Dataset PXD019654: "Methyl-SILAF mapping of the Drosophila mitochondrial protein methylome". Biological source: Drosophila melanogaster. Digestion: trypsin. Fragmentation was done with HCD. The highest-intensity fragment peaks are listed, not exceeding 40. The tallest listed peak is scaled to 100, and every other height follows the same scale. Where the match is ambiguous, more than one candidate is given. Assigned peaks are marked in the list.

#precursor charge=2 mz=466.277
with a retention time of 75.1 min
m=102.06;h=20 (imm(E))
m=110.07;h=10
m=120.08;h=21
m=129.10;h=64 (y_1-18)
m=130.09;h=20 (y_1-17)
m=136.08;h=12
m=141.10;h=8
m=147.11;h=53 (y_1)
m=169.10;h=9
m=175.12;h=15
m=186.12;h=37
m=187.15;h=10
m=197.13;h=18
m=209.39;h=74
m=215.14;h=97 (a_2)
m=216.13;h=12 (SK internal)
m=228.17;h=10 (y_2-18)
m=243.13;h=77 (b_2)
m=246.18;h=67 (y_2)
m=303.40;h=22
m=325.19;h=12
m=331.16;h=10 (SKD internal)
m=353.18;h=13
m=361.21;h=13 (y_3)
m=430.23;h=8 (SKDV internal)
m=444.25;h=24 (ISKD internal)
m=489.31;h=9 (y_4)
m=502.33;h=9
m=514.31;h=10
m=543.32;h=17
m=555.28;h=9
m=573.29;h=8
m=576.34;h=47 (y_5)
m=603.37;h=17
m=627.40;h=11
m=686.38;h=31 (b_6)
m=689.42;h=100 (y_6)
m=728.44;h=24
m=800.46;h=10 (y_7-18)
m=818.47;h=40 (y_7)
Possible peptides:
* LEISKDVK 0.99
Modified residues: none; Elemental formula: C41H74N10O14; Monoisotopic mass: 930.5386 Da; Intensity explained: 66%; Cleavages seen: 7 of 7; Peptide ends: one end was not made by the enzyme